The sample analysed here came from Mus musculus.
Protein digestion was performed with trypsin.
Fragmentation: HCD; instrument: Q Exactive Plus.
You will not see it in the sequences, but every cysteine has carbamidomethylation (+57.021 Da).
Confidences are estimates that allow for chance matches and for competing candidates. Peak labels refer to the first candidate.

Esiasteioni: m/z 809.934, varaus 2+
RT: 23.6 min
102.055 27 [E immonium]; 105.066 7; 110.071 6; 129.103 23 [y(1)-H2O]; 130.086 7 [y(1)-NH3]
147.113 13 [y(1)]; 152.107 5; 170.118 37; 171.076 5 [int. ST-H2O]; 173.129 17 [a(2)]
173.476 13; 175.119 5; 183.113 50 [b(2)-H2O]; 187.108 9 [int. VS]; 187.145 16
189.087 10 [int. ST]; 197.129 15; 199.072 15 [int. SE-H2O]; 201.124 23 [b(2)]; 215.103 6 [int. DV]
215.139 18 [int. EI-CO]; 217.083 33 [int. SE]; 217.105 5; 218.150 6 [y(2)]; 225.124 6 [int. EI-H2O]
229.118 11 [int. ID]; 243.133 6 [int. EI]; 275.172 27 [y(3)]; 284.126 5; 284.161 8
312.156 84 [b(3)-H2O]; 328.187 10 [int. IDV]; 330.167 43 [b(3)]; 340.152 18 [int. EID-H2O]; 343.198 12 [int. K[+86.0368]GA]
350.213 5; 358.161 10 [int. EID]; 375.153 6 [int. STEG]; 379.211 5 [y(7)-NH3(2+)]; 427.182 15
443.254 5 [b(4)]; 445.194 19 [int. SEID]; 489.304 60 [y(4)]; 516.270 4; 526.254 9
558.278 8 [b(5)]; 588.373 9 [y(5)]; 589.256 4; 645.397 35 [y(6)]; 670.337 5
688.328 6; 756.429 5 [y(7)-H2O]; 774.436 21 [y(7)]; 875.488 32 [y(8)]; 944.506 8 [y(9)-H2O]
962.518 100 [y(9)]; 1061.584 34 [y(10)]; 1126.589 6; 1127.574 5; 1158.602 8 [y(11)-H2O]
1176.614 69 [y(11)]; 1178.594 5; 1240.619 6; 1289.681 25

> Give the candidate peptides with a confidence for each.
LSEIDVSTEGVK[+86.0368]GAK
Confidence in the match: probable, 90%

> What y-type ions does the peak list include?
y1, y2, y3, y4, y5, y6, y7, y8, y9, y10 and y11.

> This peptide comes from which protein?
EF-hand domain-containing protein D2 (Efhd2, Q9D8Y0), residues 177 to 191.

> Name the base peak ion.
m/z 962.518 corresponds to y(9), i.e. the last 9 residues (STEGVKGAK), charge 1+.